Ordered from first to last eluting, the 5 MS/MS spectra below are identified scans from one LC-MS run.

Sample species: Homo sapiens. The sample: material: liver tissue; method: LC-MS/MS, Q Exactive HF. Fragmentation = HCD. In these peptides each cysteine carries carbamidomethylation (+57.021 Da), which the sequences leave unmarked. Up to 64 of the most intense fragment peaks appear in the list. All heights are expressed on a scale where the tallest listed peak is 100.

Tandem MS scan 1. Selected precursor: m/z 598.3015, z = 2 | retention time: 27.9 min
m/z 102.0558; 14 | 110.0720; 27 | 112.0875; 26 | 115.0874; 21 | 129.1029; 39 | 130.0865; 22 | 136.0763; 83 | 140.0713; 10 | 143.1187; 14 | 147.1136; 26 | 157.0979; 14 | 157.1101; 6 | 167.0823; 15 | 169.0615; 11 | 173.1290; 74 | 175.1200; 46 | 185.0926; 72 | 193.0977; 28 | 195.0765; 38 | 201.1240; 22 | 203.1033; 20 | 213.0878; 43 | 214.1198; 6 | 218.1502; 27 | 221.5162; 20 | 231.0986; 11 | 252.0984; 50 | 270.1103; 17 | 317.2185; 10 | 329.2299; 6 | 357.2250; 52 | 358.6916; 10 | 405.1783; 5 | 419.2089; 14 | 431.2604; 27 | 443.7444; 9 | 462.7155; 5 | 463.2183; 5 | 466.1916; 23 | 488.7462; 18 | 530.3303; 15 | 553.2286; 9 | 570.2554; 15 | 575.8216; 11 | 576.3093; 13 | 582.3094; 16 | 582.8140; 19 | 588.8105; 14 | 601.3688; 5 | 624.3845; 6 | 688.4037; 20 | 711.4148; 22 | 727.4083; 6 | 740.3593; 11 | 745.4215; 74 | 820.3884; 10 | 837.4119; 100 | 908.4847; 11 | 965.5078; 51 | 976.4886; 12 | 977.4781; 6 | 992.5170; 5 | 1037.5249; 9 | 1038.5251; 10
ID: (+42.01)-STGYGSAVNVAK (confidence 99%)
Calculated monoisotopic mass: 1194.5881 Da | Matched intensity: 37% | Bond coverage: 10 of 11
Peak assignments: 136.0763 = imm. Y, 745.4215 = y8, 965.5078 = y10, 213.0878 = b2-H2O, 129.1029 = y1-H2O, 218.1502 = y2, 431.2604 = y4, 147.1136 = y1, 201.1240 = y2-NH3, 130.0865 = y1-NH3, 203.1033 = a2, 688.4037 = y7, 270.1103 = b3-H2O, 530.3303 = y5, 102.0558 = a1, 908.4847 = y9, 231.0986 = b2, 317.2185 = y3, 727.4083 = y8-H2O, 601.3688 = y6

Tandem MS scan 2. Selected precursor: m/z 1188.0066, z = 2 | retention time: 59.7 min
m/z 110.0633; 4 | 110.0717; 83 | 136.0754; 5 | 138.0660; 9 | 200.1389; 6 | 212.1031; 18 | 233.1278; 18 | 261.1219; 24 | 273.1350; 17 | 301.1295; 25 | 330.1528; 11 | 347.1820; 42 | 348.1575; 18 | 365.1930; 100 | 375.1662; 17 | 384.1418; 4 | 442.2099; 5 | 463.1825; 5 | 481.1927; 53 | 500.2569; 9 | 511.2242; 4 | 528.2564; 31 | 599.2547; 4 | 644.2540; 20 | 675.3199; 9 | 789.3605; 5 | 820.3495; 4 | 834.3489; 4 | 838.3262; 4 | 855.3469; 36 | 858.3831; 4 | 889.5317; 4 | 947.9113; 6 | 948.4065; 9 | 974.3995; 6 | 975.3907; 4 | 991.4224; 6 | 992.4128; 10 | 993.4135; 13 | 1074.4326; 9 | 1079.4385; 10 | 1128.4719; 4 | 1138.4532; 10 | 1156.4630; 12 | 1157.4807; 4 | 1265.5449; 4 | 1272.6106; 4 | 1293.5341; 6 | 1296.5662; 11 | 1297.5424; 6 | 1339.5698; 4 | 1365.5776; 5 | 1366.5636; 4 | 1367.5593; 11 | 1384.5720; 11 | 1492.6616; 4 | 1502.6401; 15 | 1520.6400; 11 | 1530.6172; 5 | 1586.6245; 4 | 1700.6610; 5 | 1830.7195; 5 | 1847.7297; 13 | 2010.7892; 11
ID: NLHYFNSDSFASHPNYPYSD (confidence 99%)
Calculated monoisotopic mass: 2373.9927 Da | Matched intensity: 85% | Bond coverage: 13 of 19
Peak assignments: 365.1930 = b3, 110.0717 = imm. H, 481.1927 = y4, 347.1820 = b3-H2O, 855.3469 = y7, 528.2564 = b4, 301.1295 = int. HY, 261.1219 = int. YP, 644.2540 = y5, 233.1278 = int. YP-CO, 212.1031 = int. PN, 375.1662 = int. PNY, 273.1350 = int. HY-CO, 1502.6401 = b13-H2O, 1847.7297 = y16, 1367.5593 = y12-NH3, 1296.5662 = b11, 1384.5720 = y12, 2010.7892 = y17, 1520.6400 = b13, 992.4128 = y8, 1079.4385 = y9, 948.4065 = b16++ 13C, 500.2569 = a4, 1074.4326 = y18++, 675.3199 = b5, 974.3995 = b8-NH3, 991.4224 = b8, 200.1389 = a2, 1297.5424 = y11, 947.9113 = b16++, 789.3605 = b6, 463.1825 = y4-H2O, 1830.7195 = y16-NH3, 136.0754 = imm. Y, 1700.6610 = y15, 1365.5776 = b12-H2O, 1492.6616 = a13, 1366.5636 = b12-NH3, 858.3831 = b7-H2O, 975.3907 = y8-NH3, 384.1418 = y3, 1586.6245 = y14, 838.3262 = y7-NH3, 511.2242 = b4-NH3

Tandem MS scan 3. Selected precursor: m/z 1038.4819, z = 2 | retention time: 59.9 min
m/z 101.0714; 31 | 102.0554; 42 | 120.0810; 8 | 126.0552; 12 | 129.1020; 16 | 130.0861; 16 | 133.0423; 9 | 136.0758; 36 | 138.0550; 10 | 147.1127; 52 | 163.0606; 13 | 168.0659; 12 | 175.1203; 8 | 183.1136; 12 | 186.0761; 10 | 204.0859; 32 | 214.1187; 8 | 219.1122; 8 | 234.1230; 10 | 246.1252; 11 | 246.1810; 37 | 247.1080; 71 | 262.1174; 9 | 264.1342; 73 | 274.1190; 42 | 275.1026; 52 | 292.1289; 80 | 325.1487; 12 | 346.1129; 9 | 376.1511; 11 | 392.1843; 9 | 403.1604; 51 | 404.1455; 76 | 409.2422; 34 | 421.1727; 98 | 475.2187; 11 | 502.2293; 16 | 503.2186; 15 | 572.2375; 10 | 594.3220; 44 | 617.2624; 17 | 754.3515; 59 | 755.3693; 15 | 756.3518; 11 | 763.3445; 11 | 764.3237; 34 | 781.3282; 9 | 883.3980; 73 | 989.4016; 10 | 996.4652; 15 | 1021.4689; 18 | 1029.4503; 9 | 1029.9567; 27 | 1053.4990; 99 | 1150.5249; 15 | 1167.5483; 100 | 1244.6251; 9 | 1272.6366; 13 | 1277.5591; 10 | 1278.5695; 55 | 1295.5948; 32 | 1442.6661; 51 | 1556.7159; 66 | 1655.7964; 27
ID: QYEVNFQNGIECGGAYVK (confidence 99%)
Calculated monoisotopic mass: 2074.9418 Da | Matched intensity: 81% | Bond coverage: 14 of 17
Peak assignments: 1167.5483 = y11, 1053.4990 = y10, 421.1727 = b3, 292.1289 = b2, 404.1455 = b3-NH3, 264.1342 = a2, 883.3980 = y8, 1556.7159 = y14, 754.3515 = y7, 1278.5695 = y12-NH3, 275.1026 = b2-NH3, 147.1127 = y1, 403.1604 = b3-H2O, 1442.6661 = y13, 594.3220 = y6, 274.1190 = b2-H2O, 102.0554 = imm. E, 246.1810 = y2, 136.0758 = imm. Y, 409.2422 = y3, 764.3237 = b6-NH3, 1295.5948 = y12, 101.0714 = a1, 1655.7964 = y15, 1029.9567 = precursor-NH3++, 617.2624 = b5-NH3, 502.2293 = b4-H2O, 129.1020 = y1-H2O, 130.0861 = y1-NH3, 1150.5249 = y11-NH3, 503.2186 = b4-NH3, 996.4652 = y9, 763.3445 = b6-H2O, 234.1230 = int. NF-CO, 392.1843 = int. YEV, 262.1174 = int. NF, 133.0423 = imm. C(cam), 120.0810 = imm. F, 214.1187 = int. VN

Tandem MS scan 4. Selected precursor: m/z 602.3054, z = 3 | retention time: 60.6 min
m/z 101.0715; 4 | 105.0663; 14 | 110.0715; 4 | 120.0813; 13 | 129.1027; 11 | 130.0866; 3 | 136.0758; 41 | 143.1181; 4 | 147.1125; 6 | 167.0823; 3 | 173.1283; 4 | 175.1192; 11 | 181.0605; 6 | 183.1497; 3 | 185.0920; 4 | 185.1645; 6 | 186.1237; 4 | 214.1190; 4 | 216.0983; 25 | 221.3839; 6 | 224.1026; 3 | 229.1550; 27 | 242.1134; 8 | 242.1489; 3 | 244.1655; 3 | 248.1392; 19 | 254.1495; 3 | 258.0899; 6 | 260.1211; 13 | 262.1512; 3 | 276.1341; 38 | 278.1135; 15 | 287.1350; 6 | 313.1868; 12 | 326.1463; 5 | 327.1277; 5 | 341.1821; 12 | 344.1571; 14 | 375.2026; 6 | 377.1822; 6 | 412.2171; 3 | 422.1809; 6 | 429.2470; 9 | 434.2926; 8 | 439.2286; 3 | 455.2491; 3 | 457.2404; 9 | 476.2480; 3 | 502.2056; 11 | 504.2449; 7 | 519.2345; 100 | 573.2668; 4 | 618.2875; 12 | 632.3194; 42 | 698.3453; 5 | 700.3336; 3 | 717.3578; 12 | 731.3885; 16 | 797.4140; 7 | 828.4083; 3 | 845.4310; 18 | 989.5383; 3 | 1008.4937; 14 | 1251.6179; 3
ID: SQAGIPSGVYNVIPCSR (confidence 99%)
Calculated monoisotopic mass: 1803.8938 Da | Matched intensity: 68% | Bond coverage: 14 of 16
Peak assignments: 519.2345 = y4, 632.3194 = y5, 136.0758 = imm. Y, 216.0983 = b2, 845.4310 = y7, 731.3885 = y6, 278.1135 = int. YN, 344.1571 = b4, 1008.4937 = y8, 260.1211 = y4++, 341.1821 = int. PSGV, 618.2875 = int. PSGVYN, 175.1192 = y1, 502.2056 = y4-NH3, 457.2404 = b5, 429.2470 = a5, 242.1134 = int. PSG, 797.4140 = b9, 504.2449 = int. PSGVY, 422.1809 = y3, 377.1822 = int. VYN, 258.0899 = int. PC, 287.1350 = b3, 326.1463 = b4-H2O, 327.1277 = b4-NH3, 698.3453 = b8, 186.1237 = int. NV-CO, 101.0715 = imm. Q, 214.1190 = int. NV, 185.0920 = int. PS, 1251.6179 = y11, 476.2480 = int. VYNV, 242.1489 = int. AGI, 224.1026 = int. PSG-H2O, 439.2286 = b5-H2O, 828.4083 = y7-NH3, 167.0823 = int. PS-H2O, 262.1512 = y2

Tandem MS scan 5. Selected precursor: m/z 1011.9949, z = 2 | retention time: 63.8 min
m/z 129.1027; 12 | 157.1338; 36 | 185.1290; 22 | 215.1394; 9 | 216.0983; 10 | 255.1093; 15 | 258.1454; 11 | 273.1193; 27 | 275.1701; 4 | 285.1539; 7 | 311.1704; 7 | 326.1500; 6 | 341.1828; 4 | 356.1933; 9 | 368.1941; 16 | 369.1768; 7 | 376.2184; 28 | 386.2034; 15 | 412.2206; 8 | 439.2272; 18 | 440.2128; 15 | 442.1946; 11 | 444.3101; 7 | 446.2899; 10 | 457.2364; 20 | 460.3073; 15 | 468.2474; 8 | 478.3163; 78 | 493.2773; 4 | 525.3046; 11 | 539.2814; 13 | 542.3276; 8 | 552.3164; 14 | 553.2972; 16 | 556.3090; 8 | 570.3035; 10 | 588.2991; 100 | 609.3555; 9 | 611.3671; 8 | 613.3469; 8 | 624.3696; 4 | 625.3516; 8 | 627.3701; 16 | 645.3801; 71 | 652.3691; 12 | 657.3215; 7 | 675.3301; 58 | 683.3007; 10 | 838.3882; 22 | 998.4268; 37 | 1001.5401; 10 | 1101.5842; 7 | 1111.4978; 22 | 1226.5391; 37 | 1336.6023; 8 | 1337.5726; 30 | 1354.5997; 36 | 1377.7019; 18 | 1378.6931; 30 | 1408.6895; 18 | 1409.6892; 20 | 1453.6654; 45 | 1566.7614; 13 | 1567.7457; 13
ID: AIGNTLVQDICYSPDTQK (confidence 99%)
Calculated monoisotopic mass: 2021.9728 Da | Matched intensity: 61% | Bond coverage: 13 of 17
Peak assignments: 588.2991 = y5, 675.3301 = y6, 1453.6654 = y12, 998.4268 = y8, 1226.5391 = y10, 157.1338 = a2, 1354.5997 = y11, 1337.5726 = y11-NH3, 376.2184 = y3, 273.1193 = int. GNT, 1111.4978 = y9, 185.1290 = b2, 838.3882 = y7, 457.2364 = b5, 439.2272 = b5-H2O, 553.2972 = b6-NH3, 440.2128 = b5-NH3, 255.1093 = int. GNT-H2O, 386.2034 = int. IGNT, 552.3164 = b6-H2O, 1566.7614 = y13, 652.3691 = b7-NH3, 129.1027 = y1-H2O, 442.1946 = int. PDTQ, 258.1454 = y2-NH3, 216.0983 = int. NT, 356.1933 = b4, 215.1394 = int. TL, 1336.6023 = y11-H2O, 657.3215 = y6-H2O, 285.1539 = int. IGN, 275.1701 = y2